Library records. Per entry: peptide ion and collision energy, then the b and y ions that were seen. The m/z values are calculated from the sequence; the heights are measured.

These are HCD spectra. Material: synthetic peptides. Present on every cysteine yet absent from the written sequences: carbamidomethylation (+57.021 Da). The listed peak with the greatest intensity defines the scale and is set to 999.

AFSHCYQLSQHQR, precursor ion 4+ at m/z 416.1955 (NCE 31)
```text
mz 175.119 intens 300 "y1"
mz 219.113 intens 90 "b2"
mz 220.622 intens 270 "y3²⁺"
mz 303.178 intens 340 "y2"
mz 328.167 intens 240 "y5²⁺"
mz 384.709 intens 110 "y6²⁺"
mz 440.236 intens 879 "y3"
mz 452.879 intens 400 "y10³⁺"
mz 481.890 intens 410 "y11³⁺"
mz 530.270 intens 80 "y8²⁺"
mz 530.913 intens 110 "y12³⁺"
mz 568.295 intens 440 "y4"
mz 610.285 intens 310 "y9²⁺"
mz 655.327 intens 999 "y5"
mz 678.815 intens 110 "y10²⁺"
mz 768.411 intens 360 "y6"
mz 896.470 intens 110 "y7"
mz 1059.533 intens 30 "y8"
```

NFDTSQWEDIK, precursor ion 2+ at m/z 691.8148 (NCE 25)
```text
mz 147.113 intens 130 "y1"
mz 260.197 intens 140 "y2"
mz 262.119 intens 509 "b2"
mz 375.224 intens 110 "y3"
mz 377.146 intens 150 "b3"
mz 478.193 intens 100 "b4"
mz 503.746 intens 20 "y8²⁺"
mz 504.266 intens 130 "y4"
mz 565.225 intens 20 "b5"
mz 634.793 intens 70 "y10²⁺"
mz 690.346 intens 220 "y5"
mz 693.284 intens 40 "b6"
mz 818.404 intens 130 "y6"
mz 879.363 intens 20 "b7"
mz 905.436 intens 340 "y7"
mz 1006.484 intens 400 "y8"
mz 1008.406 intens 10 "b8"
mz 1121.511 intens 999 "y9"
mz 1123.433 intens 30 "b9"
mz 1236.517 intens 20 "b10"
mz 1268.579 intens 30 "y10"
```

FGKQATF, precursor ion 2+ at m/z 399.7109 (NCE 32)
```text
mz 166.086 intens 999 "y1"
mz 205.097 intens 130 "b2"
mz 267.134 intens 190 "y2"
mz 326.177 intens 110 "y6²⁺"
mz 333.192 intens 60 "b3"
mz 338.171 intens 30 "y3"
mz 461.251 intens 170 "b4"
mz 466.230 intens 30 "y4"
mz 532.288 intens 170 "b5"
mz 594.325 intens 70 "y5"
mz 633.336 intens 160 "b6"
mz 651.346 intens 240 "y6"
```

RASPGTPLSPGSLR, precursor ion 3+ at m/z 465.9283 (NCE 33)
```text
mz 158.092 intens 20 "b3²⁺"
mz 175.119 intens 140 "y1"
mz 265.158 intens 420 "y5²⁺"
mz 285.653 intens 30 "b6²⁺"
mz 288.203 intens 10 "y2"
mz 308.674 intens 60 "y6²⁺"
mz 315.178 intens 90 "b3"
mz 334.180 intens 230 "b7²⁺"
mz 375.235 intens 40 "y3"
mz 413.743 intens 70 "y8²⁺"
mz 432.257 intens 290 "y4"
mz 434.238 intens 10 "b9²⁺"
mz 469.252 intens 250 "b5"
mz 529.309 intens 999 "y5"
mz 570.299 intens 779 "b6"
mz 616.341 intens 779 "y6"
mz 729.425 intens 190 "y7"
mz 780.436 intens 100 "b8"
mz 826.478 intens 150 "y8"
mz 867.468 intens 60 "b9"
```

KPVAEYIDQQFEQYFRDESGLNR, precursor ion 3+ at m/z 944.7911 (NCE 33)
```text
mz 175.119 intens 420 "y1"
mz 226.155 intens 230 "b2"
mz 289.162 intens 40 "y2"
mz 325.223 intens 260 "b3"
mz 396.261 intens 180 "b4"
mz 525.303 intens 170 "b5"
mz 546.299 intens 270 "y5"
mz 675.342 intens 330 "y6"
mz 688.366 intens 130 "b6"
mz 692.834 intens 230 "y11²⁺"
mz 757.355 intens 80 "y12²⁺"
mz 790.369 intens 90 "y7"
mz 801.451 intens 80 "b7"
mz 830.889 intens 100 "y13²⁺"
mz 894.919 intens 130 "y14²⁺"
mz 916.477 intens 120 "b8"
mz 958.948 intens 999 "y15²⁺"
mz 1016.461 intens 400 "y16²⁺"
mz 1073.003 intens 360 "y17²⁺"
mz 1154.535 intens 569 "y18²⁺"
mz 1219.056 intens 330 "y19²⁺"
mz 1254.575 intens 629 "y20²⁺"
mz 1304.109 intens 290 "y21²⁺"
mz 1352.635 intens 400 "y22²⁺"
```

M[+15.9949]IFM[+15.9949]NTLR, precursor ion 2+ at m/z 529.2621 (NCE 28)
```text
mz 175.119 intens 110 "y1"
mz 261.127 intens 230 "b2"
mz 288.203 intens 60 "y2"
mz 389.251 intens 70 "y3"
mz 399.202 intens 160 "y6²⁺"
mz 408.195 intens 130 "b3"
mz 455.744 intens 50 "y7²⁺"
mz 503.294 intens 210 "y4"
mz 555.231 intens 20 "b4"
mz 650.329 intens 310 "y5"
mz 797.397 intens 999 "y6"
mz 910.482 intens 90 "y7"
```

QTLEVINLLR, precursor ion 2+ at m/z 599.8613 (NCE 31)
```text
mz 175.119 intens 210 "y1"
mz 230.114 intens 200 "b2"
mz 288.203 intens 110 "y2"
mz 314.711 intens 10 "y5²⁺"
mz 343.198 intens 50 "b3"
mz 401.287 intens 100 "y3"
mz 472.240 intens 50 "b4"
mz 515.330 intens 500 "y4"
mz 628.414 intens 999 "y5"
mz 727.482 intens 929 "y6"
mz 856.525 intens 919 "y7"
mz 969.609 intens 879 "y8"
mz 1070.657 intens 160 "y9"
```

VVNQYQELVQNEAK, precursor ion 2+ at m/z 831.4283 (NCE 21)
```text
mz 147.113 intens 70 "y1"
mz 199.144 intens 140 "b2"
mz 218.150 intens 130 "y2"
mz 313.187 intens 140 "b3"
mz 347.193 intens 80 "y3"
mz 441.246 intens 200 "b4"
mz 461.235 intens 280 "y4"
mz 589.294 intens 539 "y5"
mz 604.309 intens 240 "b5"
mz 675.338 intens 70 "y11²⁺"
mz 688.362 intens 350 "y6"
mz 732.367 intens 999 "b6"
mz 781.894 intens 80 "y13²⁺"
mz 801.446 intens 230 "y7"
mz 861.410 intens 110 "b7"
mz 930.489 intens 290 "y8"
mz 974.494 intens 180 "b8"
mz 1058.548 intens 420 "y9"
mz 1073.563 intens 210 "b9"
mz 1201.621 intens 70 "b10"
mz 1221.611 intens 360 "y10"
mz 1315.664 intens 20 "b11"
mz 1349.670 intens 110 "y11"
mz 1444.707 intens 40 "b12"
mz 1463.713 intens 110 "y12"
mz 1515.744 intens 30 "b13"
```

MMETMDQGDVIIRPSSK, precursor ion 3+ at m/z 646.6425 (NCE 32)
```text
mz 147.113 intens 132 "y1"
mz 234.145 intens 88 "y2"
mz 263.088 intens 720 "b2"
mz 392.131 intens 235 "b3"
mz 400.753 intens 44 "y7²⁺"
mz 418.230 intens 455 "y4"
mz 450.287 intens 191 "y8²⁺"
mz 493.179 intens 103 "b4"
mz 507.801 intens 44 "y9²⁺"
mz 536.311 intens 118 "y10²⁺"
mz 574.331 intens 764 "y5"
mz 600.341 intens 338 "y11²⁺"
mz 657.854 intens 602 "y12²⁺"
mz 687.415 intens 779 "y6"
mz 723.375 intens 661 "y13²⁺"
mz 773.898 intens 881 "y14²⁺"
mz 800.499 intens 999 "y7"
mz 838.420 intens 779 "y15²⁺"
mz 899.567 intens 543 "y8"
mz 903.940 intens 397 "y16²⁺"
mz 1014.594 intens 279 "y9"
mz 1071.616 intens 852 "y10"
mz 1199.674 intens 206 "y11"
mz 1314.701 intens 294 "y12"
mz 1445.742 intens 29 "y13"
```

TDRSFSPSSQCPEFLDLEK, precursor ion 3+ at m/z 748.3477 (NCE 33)
```text
mz 147.113 intens 130 "y1"
mz 217.082 intens 10 "b2"
mz 276.155 intens 50 "y2"
mz 347.661 intens 10 "b6²⁺"
mz 373.183 intens 50 "b3"
mz 389.239 intens 110 "y3"
mz 396.188 intens 120 "b7²⁺"
mz 439.704 intens 80 "b8²⁺"
mz 460.215 intens 60 "b4"
mz 483.220 intens 50 "b9²⁺"
mz 495.761 intens 220 "y8²⁺"
mz 504.266 intens 190 "y4"
mz 547.249 intens 40 "b10²⁺"
mz 575.776 intens 70 "y9²⁺"
mz 607.283 intens 130 "b5"
mz 617.350 intens 100 "y5"
mz 627.264 intens 80 "b11²⁺"
mz 694.315 intens 659 "b6"
mz 764.419 intens 220 "y6"
mz 775.364 intens 20 "y13²⁺"
mz 878.400 intens 240 "b8"
mz 893.461 intens 150 "y7"
mz 965.432 intens 180 "b9"
mz 990.514 intens 999 "y8"
mz 1093.491 intens 290 "b10"
mz 1150.545 intens 190 "y9"
mz 1253.521 intens 80 "b11"
```

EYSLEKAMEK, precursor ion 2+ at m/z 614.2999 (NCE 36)
```text
mz 147.113 intens 889 "y1"
mz 276.155 intens 270 "y2"
mz 293.113 intens 280 "b2"
mz 380.145 intens 80 "b3"
mz 407.196 intens 190 "y3"
mz 424.731 intens 70 "y7²⁺"
mz 468.247 intens 440 "y8²⁺"
mz 478.233 intens 759 "y4"
mz 549.779 intens 70 "y9²⁺"
mz 606.328 intens 559 "y5"
mz 735.371 intens 749 "y6"
mz 848.455 intens 390 "y7"
mz 935.487 intens 999 "y8"
mz 952.444 intens 70 "b8"
```

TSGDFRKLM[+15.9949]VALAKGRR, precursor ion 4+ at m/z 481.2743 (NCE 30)
```text
mz 189.087 intens 190 "b2"
mz 361.135 intens 34 "b4"
mz 435.785 intens 34 "y8²⁺"
mz 509.303 intens 34 "y9²⁺"
mz 521.321 intens 431 "y13³⁺"
mz 559.663 intens 69 "y14³⁺"
mz 578.670 intens 999 "y15³⁺"
mz 607.681 intens 861 "y16³⁺"
```

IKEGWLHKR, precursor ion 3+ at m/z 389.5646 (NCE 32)
```text
mz 175.119 intens 909 "y1"
mz 220.640 intens 150 "y3²⁺"
mz 277.182 intens 180 "y4²⁺"
mz 303.214 intens 440 "y2"
mz 370.222 intens 60 "y5²⁺"
mz 398.732 intens 300 "y6²⁺"
mz 440.273 intens 999 "y3"
mz 463.254 intens 320 "y7²⁺"
mz 527.301 intens 310 "y8²⁺"
mz 553.357 intens 679 "y4"
mz 739.436 intens 160 "y5"
mz 796.458 intens 719 "y6"
mz 925.500 intens 430 "y7"
```

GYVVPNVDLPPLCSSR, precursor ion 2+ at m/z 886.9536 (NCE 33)
```text
mz 175.119 intens 30 "y1"
mz 221.092 intens 480 "b2"
mz 262.151 intens 10 "y2"
mz 320.160 intens 849 "b3"
mz 349.183 intens 30 "y3"
mz 419.229 intens 50 "b4"
mz 509.214 intens 40 "y4"
mz 630.325 intens 20 "b6"
mz 677.843 intens 140 "y12²⁺"
mz 719.350 intens 80 "y6"
mz 727.377 intens 50 "y13²⁺"
mz 816.403 intens 929 "y7"
mz 858.443 intens 20 "y15²⁺"
mz 929.487 intens 390 "y8"
mz 1044.514 intens 260 "y9"
mz 1143.583 intens 90 "y10"
mz 1257.626 intens 70 "y11"
mz 1354.678 intens 999 "y12"
mz 1453.747 intens 30 "y13"
```